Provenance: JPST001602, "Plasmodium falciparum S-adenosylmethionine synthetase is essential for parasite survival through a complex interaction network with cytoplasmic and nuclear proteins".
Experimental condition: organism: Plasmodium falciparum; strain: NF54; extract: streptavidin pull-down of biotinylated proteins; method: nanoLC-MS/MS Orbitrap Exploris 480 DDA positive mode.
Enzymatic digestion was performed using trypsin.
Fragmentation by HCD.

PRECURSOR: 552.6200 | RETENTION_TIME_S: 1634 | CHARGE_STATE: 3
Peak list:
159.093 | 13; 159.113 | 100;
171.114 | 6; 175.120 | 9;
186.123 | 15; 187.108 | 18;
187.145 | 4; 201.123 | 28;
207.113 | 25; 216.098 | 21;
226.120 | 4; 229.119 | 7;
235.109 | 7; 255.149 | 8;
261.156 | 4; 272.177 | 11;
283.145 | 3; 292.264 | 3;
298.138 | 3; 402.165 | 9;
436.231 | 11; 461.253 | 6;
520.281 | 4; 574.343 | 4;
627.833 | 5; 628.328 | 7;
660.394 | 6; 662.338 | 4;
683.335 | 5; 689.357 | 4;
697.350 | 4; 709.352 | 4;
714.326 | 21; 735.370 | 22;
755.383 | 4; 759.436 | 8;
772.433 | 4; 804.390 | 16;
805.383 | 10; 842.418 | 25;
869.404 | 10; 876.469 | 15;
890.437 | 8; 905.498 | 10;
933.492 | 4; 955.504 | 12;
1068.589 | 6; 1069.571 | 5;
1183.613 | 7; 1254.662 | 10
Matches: {"SVSQADLIKYDNFR": "99%"}
Precursor error: +4.0 ppm; Neutral mass: 1654.838 Da; Residues the ladder does not order: S1-V2, S3-Q4, Y10-D11, N12-F13
Peak assignments:
175.120	y1
436.231	y3
714.326	y5
842.418	y6
955.504	y7
1068.589	y8
1183.613	y9
1254.662	y10
627.833	y10²⁺
735.370	y12²⁺
187.108	b2
683.335	b7-H2O
159.113	a2
201.123	int DL-CO
216.098	int SQ
229.119	int DL
402.165	int SQAD
520.281	int IKYD